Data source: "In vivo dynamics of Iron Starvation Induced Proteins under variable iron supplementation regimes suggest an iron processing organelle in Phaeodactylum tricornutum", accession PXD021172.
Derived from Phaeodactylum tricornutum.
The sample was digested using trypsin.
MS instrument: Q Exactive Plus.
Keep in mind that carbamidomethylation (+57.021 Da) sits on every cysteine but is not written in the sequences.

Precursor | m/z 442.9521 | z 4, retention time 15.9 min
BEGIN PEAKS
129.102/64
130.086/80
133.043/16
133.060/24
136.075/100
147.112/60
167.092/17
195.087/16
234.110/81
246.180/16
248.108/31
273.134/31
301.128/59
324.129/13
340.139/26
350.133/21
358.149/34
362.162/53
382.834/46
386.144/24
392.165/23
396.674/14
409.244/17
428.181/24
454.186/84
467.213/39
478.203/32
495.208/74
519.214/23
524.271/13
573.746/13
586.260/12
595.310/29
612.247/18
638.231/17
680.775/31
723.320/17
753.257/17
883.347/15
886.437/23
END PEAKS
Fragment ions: 136.075: imm Y | 454.186: b12(3+) | 130.086: y1-17 | 495.208: b4 | 129.102: y1-18 | 147.112: y1 | 301.128: b2 | 362.162: b6(2+) | 467.213: a4 | 358.149: b3 | 478.203: internal PGHAD | 273.134: a2 | 680.775: b12(2+) | 248.108: b4(2+) | 595.310: y5 | 340.139: b3-18 | 519.214: b9(2+) | 886.437: y8 | 392.165: b10(3+) | 350.133: internal ADY | 167.092: internal GH-28 | 409.244: y3 | 723.320: b6 | 133.043: imm C(cam) | 246.180: y2 | 195.087: internal GH | 883.347: b7 | 324.129: internal HAD | 524.271: y4
Possible sequences:
#1 HYGHIDCPGHADYVK: 99%
PTMs: only the fixed ones
Precursor mass error: +0.3 ppm
Explained intensity: 79%
Cleavages seen: 11 of 14
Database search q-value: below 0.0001
Source protein: Elongation factor Tu, chloroplastic (TufA, B7GA11)
Species: Phaeodactylum tricornutum
Precursor neutral mass: 1767.779 Da
Order not fixed by the main ion series: H1-Y2, I5-D6, P8-G9